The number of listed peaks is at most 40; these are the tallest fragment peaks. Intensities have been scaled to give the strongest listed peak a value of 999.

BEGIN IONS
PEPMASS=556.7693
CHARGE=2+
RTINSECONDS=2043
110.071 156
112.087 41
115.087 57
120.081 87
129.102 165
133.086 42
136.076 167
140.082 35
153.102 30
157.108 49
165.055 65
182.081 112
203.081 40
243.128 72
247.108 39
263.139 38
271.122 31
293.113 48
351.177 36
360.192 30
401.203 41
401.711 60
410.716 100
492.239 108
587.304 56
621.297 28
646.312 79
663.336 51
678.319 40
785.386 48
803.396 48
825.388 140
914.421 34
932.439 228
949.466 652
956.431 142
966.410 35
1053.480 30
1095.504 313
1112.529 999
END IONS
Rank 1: RMFGPGREY
Confidence: 0.99
Other candidates: none found
Modifications: none
Theoretical neutral mass: 1111.5233 Da
Precursor error: +0.7 ppm
Matched intensity: 47%
Bonds covered: 7 of 8
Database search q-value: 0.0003
Source protein: BTB/POZ domain-containing protein KCTD20 (KCTD20, Q7Z5Y7)
Position in protein: 145-153
Observed mass: 1111.524 Da
Ions assigned:
112.087  immonium R-NH3
120.081  immonium F
136.076  immonium Y
182.081  y_1
271.122  b_2-NH3
293.113  y_2-H2O
401.711  b_7^2
492.239  b_4
621.297  y_5
646.312  b_6
678.319  y_6
785.386  b_7-NH3
825.388  y_7
914.421  b_8-NH3
956.431  y_8
1112.529  precursor

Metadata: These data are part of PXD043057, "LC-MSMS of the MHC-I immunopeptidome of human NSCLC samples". Sample: Homo sapiens. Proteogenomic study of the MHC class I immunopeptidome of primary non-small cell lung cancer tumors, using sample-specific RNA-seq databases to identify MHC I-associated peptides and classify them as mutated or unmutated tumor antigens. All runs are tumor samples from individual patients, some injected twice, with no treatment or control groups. Conditions of this sample: material: lung tumor tissue; clinical group: non-small cell lung carcinoma; extract: MHC class I immunoprecipitation (W6/32), eluted peptides. These peptides were analyzed without prior protease digestion. MS used: orbitrap.